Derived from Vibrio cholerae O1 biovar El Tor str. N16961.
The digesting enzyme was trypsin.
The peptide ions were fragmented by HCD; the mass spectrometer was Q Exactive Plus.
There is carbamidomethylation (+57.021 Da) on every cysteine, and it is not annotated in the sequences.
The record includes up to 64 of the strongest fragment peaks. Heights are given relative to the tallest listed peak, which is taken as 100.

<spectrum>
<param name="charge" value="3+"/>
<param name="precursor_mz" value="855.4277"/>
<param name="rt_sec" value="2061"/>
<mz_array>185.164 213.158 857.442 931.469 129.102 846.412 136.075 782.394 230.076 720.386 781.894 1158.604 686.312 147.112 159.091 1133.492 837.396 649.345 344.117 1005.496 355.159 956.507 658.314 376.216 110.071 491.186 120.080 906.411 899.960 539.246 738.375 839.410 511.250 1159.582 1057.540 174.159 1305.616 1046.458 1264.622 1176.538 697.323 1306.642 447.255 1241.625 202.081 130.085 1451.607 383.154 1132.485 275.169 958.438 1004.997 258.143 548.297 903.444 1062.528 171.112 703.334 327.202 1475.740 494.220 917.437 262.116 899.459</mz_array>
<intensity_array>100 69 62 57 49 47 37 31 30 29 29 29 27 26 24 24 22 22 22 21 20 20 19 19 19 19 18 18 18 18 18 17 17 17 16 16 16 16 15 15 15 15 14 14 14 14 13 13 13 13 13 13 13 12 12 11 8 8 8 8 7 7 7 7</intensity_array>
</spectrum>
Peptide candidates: {"VLNDNFGIESGLM[+15.9949]TTVHATTATQK": "99%"}
Chemical formula: C109H178N30O39S
Theoretical neutral mass: 2563.2588 Da
Mass error: +1.0 ppm
Intensity explained: 73%
Cleavages seen: 19 of 23
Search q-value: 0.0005
Organism: Vibrio cholerae
Observed mass: 2563.261 Da
Stretches of unproven order: V1-L2, D4-N5, G7-I8, G11-L12
Fragment annotation: 110.071 [immonium H]; 120.080 [immonium F]; 129.102 [y1-H2O]; 130.085 [y1-NH3]; 147.112 [y1]; 171.112 [internal GI]; 185.164 [a2]; 202.081 [internal ND-CO]; 213.158 [b2]; 230.076 [internal ND]; 258.143 [y2-NH3]; 262.116 [internal NF]; 275.169 [y2]; 327.202 [b3]; 344.117 [internal NDN]; 376.216 [y3]; 447.255 [y4]; 491.186 [internal NDNF]; 539.246 [b5-NH3]; 548.297 [y5]; 649.345 [y6]; 686.312 [b6-NH3]; 703.334 [b6]; 720.386 [y7]; 738.375 [y14++]; 781.894 [y15++]; 782.394 [y15++ isotope]; 837.396 [y16-H2O++]; 846.412 [y16++]; 857.442 [y8]; 899.459 [y18-CH4SO++]; 931.469 [y18++]; 956.507 [y9]; 1004.997 [y19++]; 1005.496 [y19++ isotope]; 1057.540 [y10]; 1158.604 [y11]; 1176.538 [y22++]; 1241.625 [b12-H2O]; 1305.616 [y12]; 1475.740 [y14]